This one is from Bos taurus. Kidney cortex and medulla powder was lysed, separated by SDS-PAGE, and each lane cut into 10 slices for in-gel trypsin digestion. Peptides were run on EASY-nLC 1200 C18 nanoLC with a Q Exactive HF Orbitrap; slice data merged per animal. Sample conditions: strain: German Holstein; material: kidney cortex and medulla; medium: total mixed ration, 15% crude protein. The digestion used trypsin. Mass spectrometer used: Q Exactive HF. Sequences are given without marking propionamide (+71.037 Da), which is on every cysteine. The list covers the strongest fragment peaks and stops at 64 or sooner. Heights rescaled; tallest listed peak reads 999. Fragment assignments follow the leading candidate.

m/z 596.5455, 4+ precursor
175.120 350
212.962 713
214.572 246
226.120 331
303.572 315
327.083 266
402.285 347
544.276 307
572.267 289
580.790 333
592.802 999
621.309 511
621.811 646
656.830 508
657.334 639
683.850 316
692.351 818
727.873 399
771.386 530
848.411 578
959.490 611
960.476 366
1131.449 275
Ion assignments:
175.120 y1
402.285 y3
959.490 y8
544.276 y9++
592.802 y10++
621.309 y11++
656.830 y12++
692.351 y13++
727.873 y14++
771.386 y15++
572.267 b6
683.850 y13-NH3++
226.120 internal PQ
621.811 y11++ M+1
657.334 y12++ M+1
Peptide call: AAQAETAAQSAAAGPQGQEQDVKR 90%
Matched intensity: 71%
Backbone bonds with an ion: 11 of 23
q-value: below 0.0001
Precursor neutral mass: 2382.153 Da